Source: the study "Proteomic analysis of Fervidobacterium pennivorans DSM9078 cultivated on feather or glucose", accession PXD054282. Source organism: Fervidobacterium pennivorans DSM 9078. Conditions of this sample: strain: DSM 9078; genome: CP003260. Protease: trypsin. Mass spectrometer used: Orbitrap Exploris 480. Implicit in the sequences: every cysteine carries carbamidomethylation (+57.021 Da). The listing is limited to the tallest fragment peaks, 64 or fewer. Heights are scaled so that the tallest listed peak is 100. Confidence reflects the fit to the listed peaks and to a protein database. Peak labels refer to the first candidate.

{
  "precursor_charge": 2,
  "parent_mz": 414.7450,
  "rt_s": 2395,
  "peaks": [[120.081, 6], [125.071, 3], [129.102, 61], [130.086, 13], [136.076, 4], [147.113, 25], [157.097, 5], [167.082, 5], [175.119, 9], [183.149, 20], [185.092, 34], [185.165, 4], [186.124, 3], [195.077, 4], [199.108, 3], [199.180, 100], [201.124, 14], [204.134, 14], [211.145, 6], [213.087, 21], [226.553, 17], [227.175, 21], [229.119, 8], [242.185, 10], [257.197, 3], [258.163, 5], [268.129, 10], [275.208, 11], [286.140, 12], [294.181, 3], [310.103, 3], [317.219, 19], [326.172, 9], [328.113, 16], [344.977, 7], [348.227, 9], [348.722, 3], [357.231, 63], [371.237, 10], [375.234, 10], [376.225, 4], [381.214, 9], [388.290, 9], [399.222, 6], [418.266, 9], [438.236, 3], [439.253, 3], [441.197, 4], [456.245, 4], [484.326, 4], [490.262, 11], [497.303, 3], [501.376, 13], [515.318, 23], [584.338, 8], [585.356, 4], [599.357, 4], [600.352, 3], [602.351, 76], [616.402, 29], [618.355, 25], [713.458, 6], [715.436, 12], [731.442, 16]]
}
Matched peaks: 147.113 y1, 275.208 y2, 388.290 y3, 501.376 y4, 616.402 y5, 713.458 y6, 357.231 y6^2, 213.087 b2, 328.113 b3, 441.197 b4, 129.102 y1-H2O, 130.086 y1-NH3, 257.197 y2-H2O, 348.227 y6-H2O^2, 195.077 b2-H2O, 310.103 b3-H2O, 185.092 a2, 326.172 int. PDI, 439.253 int. PDIL
Best hit: DPDILKK
Match confidence: toss-up, 50%
Other contenders: DPDIIKK [toss-up, 50%]
Precursor neutral mass: 827.475 Da